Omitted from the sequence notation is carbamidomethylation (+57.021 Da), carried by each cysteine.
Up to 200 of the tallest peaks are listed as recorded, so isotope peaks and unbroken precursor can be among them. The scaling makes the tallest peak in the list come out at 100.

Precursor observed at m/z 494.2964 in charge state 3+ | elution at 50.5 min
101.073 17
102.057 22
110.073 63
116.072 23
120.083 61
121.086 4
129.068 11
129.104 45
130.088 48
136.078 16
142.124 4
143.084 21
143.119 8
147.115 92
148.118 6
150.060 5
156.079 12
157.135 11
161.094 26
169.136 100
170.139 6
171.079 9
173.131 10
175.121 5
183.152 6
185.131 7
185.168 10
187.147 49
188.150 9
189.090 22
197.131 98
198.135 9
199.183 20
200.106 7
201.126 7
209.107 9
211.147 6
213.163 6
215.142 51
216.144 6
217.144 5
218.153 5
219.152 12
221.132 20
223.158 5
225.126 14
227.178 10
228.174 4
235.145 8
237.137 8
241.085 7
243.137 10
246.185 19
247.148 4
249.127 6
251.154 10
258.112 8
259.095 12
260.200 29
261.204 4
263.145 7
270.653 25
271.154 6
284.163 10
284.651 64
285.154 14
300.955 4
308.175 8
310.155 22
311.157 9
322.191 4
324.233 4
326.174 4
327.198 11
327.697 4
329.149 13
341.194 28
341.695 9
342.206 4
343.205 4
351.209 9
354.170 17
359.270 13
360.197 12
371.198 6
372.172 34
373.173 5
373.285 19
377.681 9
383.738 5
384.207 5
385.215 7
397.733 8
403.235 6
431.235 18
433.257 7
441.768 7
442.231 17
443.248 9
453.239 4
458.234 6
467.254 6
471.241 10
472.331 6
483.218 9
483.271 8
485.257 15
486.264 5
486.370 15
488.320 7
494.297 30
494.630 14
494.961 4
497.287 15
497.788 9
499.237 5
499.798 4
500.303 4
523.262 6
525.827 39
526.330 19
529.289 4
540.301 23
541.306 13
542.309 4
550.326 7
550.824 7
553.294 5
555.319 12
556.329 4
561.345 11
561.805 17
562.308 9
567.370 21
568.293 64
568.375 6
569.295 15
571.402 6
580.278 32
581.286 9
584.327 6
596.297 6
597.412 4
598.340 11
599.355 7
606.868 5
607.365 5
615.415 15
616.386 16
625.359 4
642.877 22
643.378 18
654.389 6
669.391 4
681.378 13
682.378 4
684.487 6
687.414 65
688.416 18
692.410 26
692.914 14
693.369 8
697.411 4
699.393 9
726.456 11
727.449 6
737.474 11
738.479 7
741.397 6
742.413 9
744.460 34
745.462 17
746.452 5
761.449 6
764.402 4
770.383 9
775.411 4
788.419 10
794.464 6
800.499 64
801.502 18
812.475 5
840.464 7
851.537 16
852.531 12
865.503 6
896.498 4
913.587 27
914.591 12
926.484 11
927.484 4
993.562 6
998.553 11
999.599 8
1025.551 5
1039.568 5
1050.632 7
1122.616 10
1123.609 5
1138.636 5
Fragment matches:
ion	m/z
y_1	147.115
y_2	246.185
y_3	359.270
y_6	687.414
y_7	800.499
y_8	913.587
y_9²⁺	525.827
y_10²⁺	561.345
y_11²⁺	642.877
y_12²⁺	692.410
b_2	197.131
b_3	360.197
b_4	431.235
b_5	568.293
b_5²⁺	284.651
b_6	681.378
b_6²⁺	341.194
b_7	794.464
b_7²⁺	397.733
b_8	865.503
b_8²⁺	433.257
b_9	993.562
b_9²⁺	497.287
b_10	1122.616
b_10²⁺	561.805
y_1-H2O	129.104
y_1-NH3	130.088
y_2-H2O	228.174
b_10-NH3²⁺	553.294
a_2	169.136
a_5	540.301
precursor³⁺	494.297
int LA-CO	157.135
int LA	185.131
int LV-CO	185.168
int LL-CO	199.183
int AQ	200.106
int AH	209.107
int LV	213.163
int EL-CO	215.142
int HL-CO	223.158
int EL-H2O	225.126
int LL	227.178
int VY-CO	235.145
int EL	243.137
int HL	251.154
int QE	258.112
int VY	263.145
int AHL	322.191
int AQE	329.149
int ELV	342.206
int QEL	371.198
int YAH	372.172
int VYAH	471.241
int YAHL	485.257
imm(Q)	101.073
imm(E)	102.057
imm(H)	110.073
imm(Y)	136.078
y_1+i	148.118
a_2+i	170.139
b_2+i	198.135
int EL-CO+i	216.144
b_5²⁺+i	285.154
b_6²⁺+i	341.695
int YAH+i	373.173
int YAHL+i	486.264
precursor³⁺+i	494.630
precursor³⁺+2i	494.961
b_9²⁺+i	497.788
y_9²⁺+i	526.330
a_5+i	541.306
a_5+2i	542.309
b_10²⁺+i	562.308
b_5+i	569.295
y_11²⁺+i	643.378
b_6+i	682.378
y_6+i	688.416
y_12²⁺+i	692.914
y_7+i	801.502
y_8+i	914.591
Proposed peptide: PVYAHLLAQELVK
Reliability: 99%
Modifications: none
Chemical formula: C70H113N17O18
Calculated monoisotopic mass: 1479.8449 Da
Error: +15.1 ppm
Protein match: DNA polymerase III PolC-type (polC, A0AAW8RE42)
Position in protein: 703-715
Organism: Carnobacterium divergens
Order not shown by the fragments: none

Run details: Sample details: material: bacterial cells; medium: meat simulation medium; time: exponential growth phase. The protease here was trypsin. Measured on Q Exactive HF-X (HCD).